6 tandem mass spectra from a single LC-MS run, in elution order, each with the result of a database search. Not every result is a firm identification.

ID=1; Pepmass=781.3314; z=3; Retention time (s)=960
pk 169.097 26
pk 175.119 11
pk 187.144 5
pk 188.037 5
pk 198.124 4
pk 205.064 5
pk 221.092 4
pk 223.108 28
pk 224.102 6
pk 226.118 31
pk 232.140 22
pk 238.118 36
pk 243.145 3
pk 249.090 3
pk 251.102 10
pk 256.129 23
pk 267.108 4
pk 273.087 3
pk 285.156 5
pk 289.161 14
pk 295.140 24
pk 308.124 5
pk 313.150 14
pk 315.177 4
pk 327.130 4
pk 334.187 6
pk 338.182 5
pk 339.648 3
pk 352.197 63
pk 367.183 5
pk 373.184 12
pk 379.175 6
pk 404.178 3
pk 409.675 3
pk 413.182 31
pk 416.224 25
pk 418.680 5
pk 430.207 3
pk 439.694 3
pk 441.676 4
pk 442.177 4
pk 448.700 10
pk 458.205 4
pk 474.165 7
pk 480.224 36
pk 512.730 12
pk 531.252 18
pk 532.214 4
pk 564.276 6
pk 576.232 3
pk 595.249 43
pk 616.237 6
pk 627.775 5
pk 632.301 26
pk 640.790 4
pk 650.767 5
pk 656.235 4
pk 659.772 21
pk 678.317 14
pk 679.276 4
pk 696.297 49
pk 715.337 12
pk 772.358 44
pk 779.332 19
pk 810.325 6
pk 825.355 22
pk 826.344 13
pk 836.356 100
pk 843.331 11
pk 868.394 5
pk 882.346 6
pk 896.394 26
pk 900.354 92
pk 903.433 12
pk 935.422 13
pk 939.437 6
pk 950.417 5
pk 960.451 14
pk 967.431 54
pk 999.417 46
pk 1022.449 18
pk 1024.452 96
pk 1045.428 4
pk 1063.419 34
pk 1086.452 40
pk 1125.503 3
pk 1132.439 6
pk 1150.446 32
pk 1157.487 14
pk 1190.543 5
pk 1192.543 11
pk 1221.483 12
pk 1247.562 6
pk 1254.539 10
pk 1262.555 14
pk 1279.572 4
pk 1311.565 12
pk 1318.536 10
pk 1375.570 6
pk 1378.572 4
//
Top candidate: TLHPDNM[Oxidation]AAGPASYGMTDTM[Dioxidation]GR - 50% / TLHPDNM[Oxidation]AAGPASYGM[Dioxidation]TDTMGR - 40%
Labelled peaks under the best match: internal PA (169.097) | y1+ (175.119) | a2+ (187.144) | internal YG (221.092) | internal SY-CO (223.108) | internal AGP (226.118) | y2+ (232.140) | internal PAS-H2O (238.118) | internal SY (251.102) | internal PAS (256.129) | internal SYG (308.124) | internal GPAS (313.150) | internal PDN (327.130) | b3-H2O+ (334.187) | b3+ (352.197) | b7-H2O++ (404.178) | b7++ (413.182) | b8-H2O++ (439.694) | y8-H2O++ (441.676) | y8-H2O++ isotope (442.177) | b8++ (448.700) | internal PDNM[Oxidation] (474.165) | b10++ (512.730) | y9++ (532.214) | b5+ (564.276) | internal PDNM[Oxidation]AA (616.237) | y12-H2O++ (650.767) | y12++ (659.772) | b6+ (678.317) | y13-H2O++ (679.276) | b7+ (825.355) | y7+ (843.331) | a8+ (868.394) | y8-H2O+ (882.346) | b8+ (896.394) | y8+ (900.354) | b9-CH4SO+ (903.433) | a9+ (939.437) | b10-CH4SO+ (960.451) | b9+ (967.431) | b10+ (1024.452) | y9+ (1063.419) | y10-H2O+ (1132.439) | y10+ (1150.446) | b12+ (1192.543) | y11+ (1221.483) | b13-NH3+ (1262.555) | b13+ (1279.572) | y12+ (1318.536) | y13+ (1375.570)

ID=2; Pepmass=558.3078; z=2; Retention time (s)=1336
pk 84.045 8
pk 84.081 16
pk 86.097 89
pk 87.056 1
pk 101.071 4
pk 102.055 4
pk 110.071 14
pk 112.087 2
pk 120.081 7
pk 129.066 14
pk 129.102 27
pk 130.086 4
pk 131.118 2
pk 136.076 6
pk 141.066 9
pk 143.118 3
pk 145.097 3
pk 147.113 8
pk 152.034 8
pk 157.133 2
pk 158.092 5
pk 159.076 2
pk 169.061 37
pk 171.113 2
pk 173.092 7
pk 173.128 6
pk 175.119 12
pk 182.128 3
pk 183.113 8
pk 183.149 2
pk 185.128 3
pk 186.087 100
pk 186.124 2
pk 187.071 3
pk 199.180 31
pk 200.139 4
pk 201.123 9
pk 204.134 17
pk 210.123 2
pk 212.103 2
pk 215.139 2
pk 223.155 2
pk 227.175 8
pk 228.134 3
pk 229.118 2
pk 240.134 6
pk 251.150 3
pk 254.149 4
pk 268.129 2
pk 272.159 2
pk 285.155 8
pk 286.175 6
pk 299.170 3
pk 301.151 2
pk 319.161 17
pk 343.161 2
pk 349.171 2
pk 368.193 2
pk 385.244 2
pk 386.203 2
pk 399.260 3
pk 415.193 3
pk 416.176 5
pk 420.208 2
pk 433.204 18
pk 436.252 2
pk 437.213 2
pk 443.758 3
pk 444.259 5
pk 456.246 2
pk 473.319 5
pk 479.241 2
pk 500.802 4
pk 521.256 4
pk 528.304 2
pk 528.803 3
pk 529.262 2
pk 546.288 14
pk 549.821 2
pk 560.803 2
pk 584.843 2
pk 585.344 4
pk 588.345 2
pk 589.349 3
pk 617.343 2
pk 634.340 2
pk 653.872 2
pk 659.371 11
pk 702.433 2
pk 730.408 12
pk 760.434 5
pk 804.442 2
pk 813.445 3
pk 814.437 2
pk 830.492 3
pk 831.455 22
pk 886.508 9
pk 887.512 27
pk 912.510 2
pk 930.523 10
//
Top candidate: GQVTALLNN[Deamidated]GK - 99%
Labelled peaks: imm(Q-NH3) (84.045) | imm(K-NH3) (84.081) | imm(L/I) (86.097) | imm(N) (87.056) | imm(Q) (101.071) | y1-H2O+ (129.102) | y1-NH3+ (130.086) | internal TA-CO (145.097) | y1+ (147.113) | internal AL-CO (157.133) | a2+ (158.092) | b2-NH3+ (169.061) | internal TA (173.092) | internal VT-CO (173.128) | internal VT-H2O (183.113) | internal AL (185.128) | b2+ (186.087) | y2-H2O+ (186.124) | internal LL-CO (199.180) | internal QV-CO (200.139) | internal VT (201.123) | y2+ (204.134) | internal LL (227.175) | internal QV (228.134) | internal VTA-H2O (254.149) | b3-NH3+ (268.129) | internal VTA (272.159) | b3+ (285.155) | internal TAL (286.175) | y3-H2O+ (301.151) | y3+ (319.161) | internal LNN[Deamidated] (343.161) | b4-H2O+ (368.193) | internal VTAL (385.244) | b4+ (386.203) | internal TALL (399.260) | y4-H2O+ (415.193) | y4-NH3+ (416.176) | y4+ (433.204) | internal LLNN[Deamidated] (456.246) | y5-NH3+ (529.262) | y5+ (546.288) | y6+ (659.371) | y7+ (730.408) | y8-H2O+ (813.445) | y8-NH3+ (814.437) | y8+ (831.455) | y9-H2O+ (912.510) | y9+ (930.523)

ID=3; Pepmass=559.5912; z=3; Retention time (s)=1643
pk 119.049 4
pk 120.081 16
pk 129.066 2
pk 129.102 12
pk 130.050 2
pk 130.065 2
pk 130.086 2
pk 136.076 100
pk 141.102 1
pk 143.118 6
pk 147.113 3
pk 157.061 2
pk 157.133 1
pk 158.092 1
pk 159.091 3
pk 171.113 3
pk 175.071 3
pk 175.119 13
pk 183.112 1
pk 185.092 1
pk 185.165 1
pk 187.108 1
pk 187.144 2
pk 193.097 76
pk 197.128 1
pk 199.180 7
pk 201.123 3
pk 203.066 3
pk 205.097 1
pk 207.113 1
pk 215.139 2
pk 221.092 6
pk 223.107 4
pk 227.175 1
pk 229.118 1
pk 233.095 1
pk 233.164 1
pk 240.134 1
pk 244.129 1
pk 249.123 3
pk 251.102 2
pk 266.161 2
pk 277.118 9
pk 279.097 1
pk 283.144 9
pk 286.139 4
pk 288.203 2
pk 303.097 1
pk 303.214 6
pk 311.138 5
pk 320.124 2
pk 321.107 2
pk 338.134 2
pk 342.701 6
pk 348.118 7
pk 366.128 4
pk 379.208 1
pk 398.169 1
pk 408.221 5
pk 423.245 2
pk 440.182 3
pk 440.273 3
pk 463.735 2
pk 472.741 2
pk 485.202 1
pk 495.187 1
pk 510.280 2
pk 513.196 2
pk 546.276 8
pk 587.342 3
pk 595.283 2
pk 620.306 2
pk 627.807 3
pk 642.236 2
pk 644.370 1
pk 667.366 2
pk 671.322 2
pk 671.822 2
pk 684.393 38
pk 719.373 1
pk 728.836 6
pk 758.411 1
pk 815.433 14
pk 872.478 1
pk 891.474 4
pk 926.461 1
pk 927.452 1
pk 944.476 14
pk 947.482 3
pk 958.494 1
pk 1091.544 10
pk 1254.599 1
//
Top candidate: GYN[Deamidated]SYFEMPFHKR - 90%
Labelled peaks: imm(F) (120.081) | imm(Y) (136.076) | y1-NH3+ (158.092) | internal N[Deamidated]S-CO (175.071) | y1+ (175.119) | a2+ (193.097) | internal N[Deamidated]S (203.066) | b2+ (221.092) | internal SY-CO (223.107) | internal FE-CO (249.123) | internal SY (251.102) | internal HK (266.161) | internal FE (277.118) | internal YN[Deamidated] (279.097) | internal YF-CO (283.144) | y2+ (303.214) | internal YF (311.138) | y5++ (342.701) | internal YN[Deamidated]S-H2O (348.118) | internal YN[Deamidated]S (366.128) | internal SYF (398.169) | y6++ (408.221) | y3-NH3+ (423.245) | internal YFE (440.182) | y3+ (440.273) | y7-H2O++ (463.735) | y7++ (472.741) | internal PFHK (510.280) | internal N[Deamidated]SYF (513.196) | y8++ (546.276) | y4+ (587.342) | y9++ (627.807) | y5-NH3+ (667.366) | y10++ (671.322) | y10++ isotope (671.822) | y5+ (684.393) | y11++ (728.836) | y6+ (815.433) | y7-H2O+ (926.461) | y7-NH3+ (927.452) | y7+ (944.476) | y8+ (1091.544) | y9+ (1254.599)

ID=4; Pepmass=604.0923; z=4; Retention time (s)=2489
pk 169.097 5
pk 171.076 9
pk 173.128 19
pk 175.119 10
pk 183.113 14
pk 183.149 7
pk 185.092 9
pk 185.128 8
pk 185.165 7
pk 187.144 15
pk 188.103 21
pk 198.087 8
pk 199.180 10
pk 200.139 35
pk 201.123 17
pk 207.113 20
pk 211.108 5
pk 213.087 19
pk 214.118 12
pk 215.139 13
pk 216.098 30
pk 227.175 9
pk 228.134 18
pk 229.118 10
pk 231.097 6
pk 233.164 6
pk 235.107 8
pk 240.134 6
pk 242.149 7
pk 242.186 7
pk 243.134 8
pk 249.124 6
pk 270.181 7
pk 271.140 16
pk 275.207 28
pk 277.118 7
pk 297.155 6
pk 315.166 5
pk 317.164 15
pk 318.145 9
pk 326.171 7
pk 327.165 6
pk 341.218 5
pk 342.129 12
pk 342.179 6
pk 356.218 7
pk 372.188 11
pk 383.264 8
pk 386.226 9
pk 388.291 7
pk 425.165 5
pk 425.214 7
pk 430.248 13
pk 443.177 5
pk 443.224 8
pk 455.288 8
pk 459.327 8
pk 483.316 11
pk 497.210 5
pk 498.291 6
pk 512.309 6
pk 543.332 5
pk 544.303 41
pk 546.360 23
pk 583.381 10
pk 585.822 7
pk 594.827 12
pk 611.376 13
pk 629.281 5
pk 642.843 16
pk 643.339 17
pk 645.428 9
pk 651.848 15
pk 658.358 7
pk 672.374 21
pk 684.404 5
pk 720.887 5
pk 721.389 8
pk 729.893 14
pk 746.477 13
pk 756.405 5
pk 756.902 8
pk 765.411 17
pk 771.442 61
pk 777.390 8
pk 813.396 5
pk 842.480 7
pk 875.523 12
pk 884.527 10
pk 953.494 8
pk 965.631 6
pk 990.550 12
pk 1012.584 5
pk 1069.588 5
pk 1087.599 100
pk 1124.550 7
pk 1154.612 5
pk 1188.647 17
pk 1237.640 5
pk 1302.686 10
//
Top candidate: [Carbamidomethyl]-MKLIEVIAGVNTPDETVSAIKK - 45% / MK[Carbamidomethyl]LIEVIAGVNTPDETVSAIKK - 25%
Labelled peaks under the best match: internal TV-CO (173.128) | internal TV-H2O (183.113) | internal PD-CO (185.092) | internal IA (185.128) | internal NT-CO (188.103) | internal NT-H2O (198.087) | internal LI-CO (199.180) | internal TV (201.123) | b3-NH3++ (207.113) | internal EV-H2O (211.108) | internal PD (213.087) | internal VN (214.118) | internal IE-CO (215.139) | internal NT (216.098) | internal LI (227.175) | internal AGV (228.134) | internal EV (229.118) | internal ET (231.097) | internal IAG (242.149) | internal KL (242.186) | internal IE (243.134) | internal GVN (271.140) | y2+ (275.207) | internal VNT-H2O (297.155) | internal VNT (315.166) | b2+ (317.164) | internal VIAG (341.218) | internal PDE (342.129) | internal AGVN (342.179) | internal LIE (356.218) | internal GVNT (372.188) | b6++ (386.226) | y3+ (388.291) | b3+ (430.248) | internal TPDE (443.177) | internal LIEV (455.288) | y4+ (459.327) | b4+ (543.332) | y10++ (544.303) | y5+ (546.360) | y11-H2O++ (585.822) | y11++ (594.827) | internal PDETVS (629.281) | y12-H2O++ (642.843) | y12-NH3++ (643.339) | y6+ (645.428) | y12++ (651.848) | b5+ (672.374) | y14-H2O++ (720.887) | y14-H2O++ isotope (721.389) | y14++ (729.893) | y7+ (746.477) | y15-NH3++ (756.902) | y15++ (765.411) | b6+ (771.442) | y8+ (875.523) | b7+ (884.527) | y9+ (990.550) | b9+ (1012.584) | y10-H2O+ (1069.588) | y10+ (1087.599) | y11+ (1188.647) | y12+ (1302.686)

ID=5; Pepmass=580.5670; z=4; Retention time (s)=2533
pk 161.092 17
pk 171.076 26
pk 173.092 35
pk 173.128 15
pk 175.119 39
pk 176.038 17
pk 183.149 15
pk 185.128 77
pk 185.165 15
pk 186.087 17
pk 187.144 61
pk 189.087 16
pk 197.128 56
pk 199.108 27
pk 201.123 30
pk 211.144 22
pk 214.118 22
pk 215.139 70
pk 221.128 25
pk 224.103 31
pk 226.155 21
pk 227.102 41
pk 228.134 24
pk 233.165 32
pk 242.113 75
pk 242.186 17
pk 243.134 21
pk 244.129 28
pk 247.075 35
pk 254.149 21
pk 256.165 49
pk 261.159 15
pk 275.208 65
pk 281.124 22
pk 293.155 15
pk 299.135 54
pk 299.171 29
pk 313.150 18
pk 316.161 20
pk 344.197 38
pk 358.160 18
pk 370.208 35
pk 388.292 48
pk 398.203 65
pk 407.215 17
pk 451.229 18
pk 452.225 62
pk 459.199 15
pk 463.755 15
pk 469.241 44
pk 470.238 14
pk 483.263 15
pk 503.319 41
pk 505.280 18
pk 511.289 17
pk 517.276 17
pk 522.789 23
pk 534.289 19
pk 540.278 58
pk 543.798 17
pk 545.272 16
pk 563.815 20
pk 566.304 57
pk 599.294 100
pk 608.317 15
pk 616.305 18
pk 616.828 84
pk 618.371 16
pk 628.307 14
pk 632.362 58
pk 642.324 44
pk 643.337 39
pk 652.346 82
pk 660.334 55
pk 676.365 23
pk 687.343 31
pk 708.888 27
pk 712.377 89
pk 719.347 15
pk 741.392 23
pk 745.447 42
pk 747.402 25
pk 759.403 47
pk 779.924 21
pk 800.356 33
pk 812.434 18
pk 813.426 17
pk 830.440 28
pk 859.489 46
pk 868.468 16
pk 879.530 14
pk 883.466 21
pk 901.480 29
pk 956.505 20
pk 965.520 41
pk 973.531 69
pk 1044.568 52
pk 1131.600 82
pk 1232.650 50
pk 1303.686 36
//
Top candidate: ITFPGSGVAAIATSANNLEDIKK isolated at M+2 - 99%
Labelled peaks: internal TS-CO (161.092) | internal TS-H2O (171.076) | internal AT (173.092) | internal AI (185.128) | internal AN (186.087) | a2+ (187.144) | internal TS (189.087) | b2-H2O+ (197.128) | b2+ (215.139) | internal PGS-H2O (224.103) | internal NL (228.134) | internal PGS (242.113) | internal IK (242.186) | internal LE (243.134) | internal SGV (244.129) | internal AAI (256.165) | y2+ (275.208) | internal PGSG (299.135) | internal GVAA (299.171) | b3-H2O+ (344.197) | internal LED (358.160) | y3+ (388.292) | internal PGSGV (398.203) | internal PGSGVA (469.241) | y4+ (503.319) | y9++ (522.789) | y10++ (566.304) | y11-NH3++ (608.317) | y11++ (616.828) | y5+ (632.362) | b7-H2O+ (642.324) | y12-H2O++ (643.337) | y12++ (652.346) | b7+ (660.334) | y13++ (708.888) | b8-H2O+ (741.392) | y6+ (745.447) | b8+ (759.403) | y15++ (779.924) | b9-H2O+ (812.434) | b9+ (830.440) | y7+ (859.489) | b10-H2O+ (883.466) | b10+ (901.480) | y8-NH3+ (956.505) | y8+ (973.531) | y9+ (1044.568) | y10+ (1131.600) | y11+ (1232.650) | y12+ (1303.686)

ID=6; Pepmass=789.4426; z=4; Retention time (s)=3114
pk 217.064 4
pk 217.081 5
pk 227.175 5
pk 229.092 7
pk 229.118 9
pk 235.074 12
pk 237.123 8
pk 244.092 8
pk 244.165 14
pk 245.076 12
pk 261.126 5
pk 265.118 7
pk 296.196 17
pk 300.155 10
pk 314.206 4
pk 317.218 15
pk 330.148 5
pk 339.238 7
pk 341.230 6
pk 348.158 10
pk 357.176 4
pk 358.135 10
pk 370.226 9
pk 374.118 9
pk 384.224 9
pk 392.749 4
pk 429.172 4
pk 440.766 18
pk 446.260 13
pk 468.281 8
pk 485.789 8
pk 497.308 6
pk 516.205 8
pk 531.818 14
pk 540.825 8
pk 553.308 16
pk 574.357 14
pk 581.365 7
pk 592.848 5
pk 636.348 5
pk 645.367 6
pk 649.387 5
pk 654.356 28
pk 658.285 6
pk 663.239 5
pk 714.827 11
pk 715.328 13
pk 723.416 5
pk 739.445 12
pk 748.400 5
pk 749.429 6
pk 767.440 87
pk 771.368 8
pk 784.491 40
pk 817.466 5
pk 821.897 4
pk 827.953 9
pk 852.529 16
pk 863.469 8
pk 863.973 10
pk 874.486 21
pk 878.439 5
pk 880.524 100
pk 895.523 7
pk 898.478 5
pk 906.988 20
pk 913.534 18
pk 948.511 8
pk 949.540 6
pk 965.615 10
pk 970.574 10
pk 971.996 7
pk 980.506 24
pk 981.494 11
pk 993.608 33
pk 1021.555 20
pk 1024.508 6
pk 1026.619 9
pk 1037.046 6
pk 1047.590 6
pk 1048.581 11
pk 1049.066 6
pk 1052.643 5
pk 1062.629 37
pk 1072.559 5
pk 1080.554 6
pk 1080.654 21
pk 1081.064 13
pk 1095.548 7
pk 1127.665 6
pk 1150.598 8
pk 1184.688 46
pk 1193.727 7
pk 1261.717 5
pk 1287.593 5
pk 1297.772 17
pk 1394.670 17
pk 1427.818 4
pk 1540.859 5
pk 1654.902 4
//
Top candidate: AIRPDTILISIM[Oxidation]SANNEIGTIEPIKEIGK isolated at M+2 - 99%
Labelled peaks: internal M[Oxidation]S-H2O (217.064) | internal DT (217.081) | internal IL (227.175) | internal NN (229.092) | internal M[Oxidation]S (235.074) | internal NE (244.092) | internal IM[Oxidation] (261.126) | internal LIS-H2O (296.196) | internal EIG (300.155) | internal LIS (314.206) | y3+ (317.218) | internal SIM[Oxidation]-H2O (330.148) | internal PIK (339.238) | b3+ (341.230) | internal SIM[Oxidation] (348.158) | internal NEI (357.176) | internal NNE (358.135) | b7++ (384.224) | y7++ (392.749) | internal ANNE (429.172) | b8++ (440.766) | y4+ (446.260) | internal EPIK (468.281) | b9++ (497.308) | b10-H2O++ (531.818) | b10++ (540.825) | b5+ (553.308) | y5+ (574.357) | internal PIKEI (581.365) | y11++ (592.848) | b6-H2O+ (636.348) | y12++ (649.387) | b6+ (654.356) | a7+ (739.445) | b7-H2O+ (749.429) | b7+ (767.440) | y7+ (784.491) | y15++ (827.953) | a8+ (852.529) | y16++ (863.469) | y16++ isotope (863.973) | b8+ (880.524) | y8-H2O+ (895.523) | y17-NH3++ (898.478) | y17++ (906.988) | y8+ (913.534) | y18-CH4SO++ (948.511) | a9+ (965.615) | y18-NH3++ (971.996) | y18++ (980.506) | b9+ (993.608) | y9+ (1026.619) | y19++ (1037.046) | b10-H2O+ (1062.629) | y20++ (1080.554) | y20++ isotope (1081.064) | y10+ (1127.665) | y11+ (1184.688) | b11+ (1193.727) | y12+ (1297.772) | y14+ (1540.859) | y15+ (1654.902)

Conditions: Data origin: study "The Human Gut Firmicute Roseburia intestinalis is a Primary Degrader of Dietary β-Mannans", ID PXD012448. The sample was prepared from Roseburia intestinalis L1-82. Conditions of this sample: strain: L1-82; genome: PRJNA30005; medium: YCFA with 0.5% glucose; time: mid-exponential phase. The protease here was trypsin. Spectra were acquired by HCD fragmentation; the instrument was Q Exactive.